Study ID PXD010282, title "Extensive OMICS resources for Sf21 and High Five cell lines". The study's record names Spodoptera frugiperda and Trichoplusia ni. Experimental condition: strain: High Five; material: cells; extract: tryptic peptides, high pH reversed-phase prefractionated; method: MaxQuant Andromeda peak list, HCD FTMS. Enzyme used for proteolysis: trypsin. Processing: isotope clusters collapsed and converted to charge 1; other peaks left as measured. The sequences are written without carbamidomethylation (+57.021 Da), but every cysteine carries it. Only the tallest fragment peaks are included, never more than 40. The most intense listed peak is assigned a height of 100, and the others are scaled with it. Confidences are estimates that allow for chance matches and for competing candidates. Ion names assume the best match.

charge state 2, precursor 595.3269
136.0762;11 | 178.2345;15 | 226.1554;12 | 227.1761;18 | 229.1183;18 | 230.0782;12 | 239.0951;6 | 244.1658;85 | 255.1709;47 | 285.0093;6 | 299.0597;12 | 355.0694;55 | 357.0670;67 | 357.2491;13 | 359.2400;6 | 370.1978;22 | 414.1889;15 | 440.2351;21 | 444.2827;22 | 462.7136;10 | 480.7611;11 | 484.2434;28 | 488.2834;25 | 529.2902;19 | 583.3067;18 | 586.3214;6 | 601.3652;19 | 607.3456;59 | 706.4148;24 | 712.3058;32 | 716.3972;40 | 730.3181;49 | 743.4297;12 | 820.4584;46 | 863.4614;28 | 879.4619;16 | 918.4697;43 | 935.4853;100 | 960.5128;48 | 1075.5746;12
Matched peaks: 136.08 [Y immonium] | 226.16 [y(2)-H2O] | 227.18 [a(2)] | 229.12 [int. ID] | 230.08 [int. DN] | 244.17 [y(2)] | 255.17 [b(2)] | 357.25 [y(3)] | 370.20 [b(3)] | 444.28 [y(4)] | 484.24 [b(4)] | 583.31 [b(5)] | 586.32 [precursor-H2O++] | 607.35 [y(5)] | 706.41 [y(6)] | 820.46 [y(7)] | 935.49 [y(8)]
Possible identities:
  (fo)-LIDNVYSLPK - good
Mods: formylation on the N-terminus
Molecular formula: C55H88N12O17
Matched intensity: 49%
Measured neutral mass: 1188.639 Da
Residues whose order the peaks leave open: L1-I2, P9-K10